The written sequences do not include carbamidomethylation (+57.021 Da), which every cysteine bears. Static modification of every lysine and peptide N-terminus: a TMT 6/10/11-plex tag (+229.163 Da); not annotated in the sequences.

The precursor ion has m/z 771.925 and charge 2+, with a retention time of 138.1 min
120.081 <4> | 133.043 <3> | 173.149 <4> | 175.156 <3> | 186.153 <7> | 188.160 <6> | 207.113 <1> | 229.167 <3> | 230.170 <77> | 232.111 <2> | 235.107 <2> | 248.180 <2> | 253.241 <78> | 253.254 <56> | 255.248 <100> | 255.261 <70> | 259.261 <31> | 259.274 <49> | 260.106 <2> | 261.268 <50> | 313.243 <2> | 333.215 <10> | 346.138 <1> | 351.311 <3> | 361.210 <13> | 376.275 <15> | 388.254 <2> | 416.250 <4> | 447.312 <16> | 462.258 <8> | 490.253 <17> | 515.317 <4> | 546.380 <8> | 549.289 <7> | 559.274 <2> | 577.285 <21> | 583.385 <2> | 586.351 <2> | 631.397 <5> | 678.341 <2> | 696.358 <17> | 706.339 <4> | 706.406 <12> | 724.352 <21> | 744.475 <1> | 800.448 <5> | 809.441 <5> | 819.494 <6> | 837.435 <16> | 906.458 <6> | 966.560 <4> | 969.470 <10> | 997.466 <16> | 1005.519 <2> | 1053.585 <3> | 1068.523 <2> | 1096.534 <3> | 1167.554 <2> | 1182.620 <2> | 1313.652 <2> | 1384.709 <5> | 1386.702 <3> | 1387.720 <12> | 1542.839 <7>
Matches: {"MESFLCVAK": "almost certain"}
Mods: only the fixed ones | Chemical formula: C63[13C]8H117N13[15N]2O18S2 | Cleavages seen: 8 of 8 | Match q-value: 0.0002 | Neutral mass: 1541.835 Da | Order taken from the database: none
Assignments: y1 376.275, y2 447.312, y3 546.380, y4 706.406, y5 819.494, y6 966.560, y7 1053.585, b1 361.210, b2 490.253, b3 577.285, b4 724.352, b5 837.435, b6 997.466, b7 1096.534, b3-H2O 559.274, b4-H2O 706.339, a1 333.215, a2 462.258, a3 549.289, a4 696.358, a5 809.441, a6 969.470, precursor 1542.839, Imm-F 120.081, Imm-C(cam) 133.043, cleaved tag 230.170
Likely interfering peptide: WVAVDLPSAK/2 at m/z 772.47, with b2 515.317, b3 586.351, y4 631.397, y5 744.475, b5 800.448

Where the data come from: Taxonomy: Mytilus galloprovincialis. Experimental condition: material: oocytes; multiplexed conditions: seawater control, DMSO 1.5 M, ethylene glycol 1.5 M, each cryoprotectant with flash freezing or monitored slow freezing; fraction: 7. Peptides were produced with trypsin as the protease. Instrument of acquisition: LTQ Orbitrap Elite.